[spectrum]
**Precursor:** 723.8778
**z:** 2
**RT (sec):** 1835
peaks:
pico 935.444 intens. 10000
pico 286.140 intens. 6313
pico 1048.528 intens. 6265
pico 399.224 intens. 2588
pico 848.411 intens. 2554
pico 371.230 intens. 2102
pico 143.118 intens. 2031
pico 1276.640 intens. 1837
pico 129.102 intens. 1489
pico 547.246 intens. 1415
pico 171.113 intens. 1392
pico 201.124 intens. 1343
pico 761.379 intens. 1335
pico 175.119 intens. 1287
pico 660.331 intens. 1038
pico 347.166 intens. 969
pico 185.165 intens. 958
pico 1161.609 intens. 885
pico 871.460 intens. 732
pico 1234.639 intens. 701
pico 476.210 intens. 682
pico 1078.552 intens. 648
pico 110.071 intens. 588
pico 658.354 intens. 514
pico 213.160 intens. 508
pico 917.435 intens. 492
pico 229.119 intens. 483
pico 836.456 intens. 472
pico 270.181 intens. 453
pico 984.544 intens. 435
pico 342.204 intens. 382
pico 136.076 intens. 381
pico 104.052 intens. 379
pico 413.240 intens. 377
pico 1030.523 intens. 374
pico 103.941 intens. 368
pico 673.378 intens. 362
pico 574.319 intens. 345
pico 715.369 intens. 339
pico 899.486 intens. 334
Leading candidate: AVDIISSTLAEGDR
ID confidence: 99%
Error: +3.4 ppm; Explained intensity: 82%; Bond coverage: 11 of 13; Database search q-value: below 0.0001; From protein: Histone family protein DNA-binding protein (Amuc_0281, B2UMR7); Location: 32-45; Observed mass: 1445.741 Da
Peak assignments: [(175.119, "y1"), (347.166, "y3"), (476.210, "y4"), (547.246, "y5"), (660.331, "y6"), (761.379, "y7"), (848.411, "y8"), (935.444, "y9"), (1048.528, "y10"), (1161.609, "y11"), (1276.640, "y12"), (171.113, "b2"), (286.140, "b3"), (399.224, "b4"), (917.435, "y9-H2O"), (1030.523, "y10-H2O"), (143.118, "a2"), (371.230, "a4"), (715.369, "prec-NH3^2"), (201.124, "IS internal"), (229.119, "DI internal"), (342.204, "DII internal")]

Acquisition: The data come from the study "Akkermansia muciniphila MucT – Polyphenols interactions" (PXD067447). The origin of the sample is Akkermansia muciniphila ATCC BAA-835. Sample details: strain: MucT (ATCC BAA-835); material: cells; medium: basal medium; treatment: vehicle control; time: 21 h. Cleavage enzyme: trypsin. Tandem mass spectra were obtained on Orbitrap Exploris 480 by means of HCD fragmentation.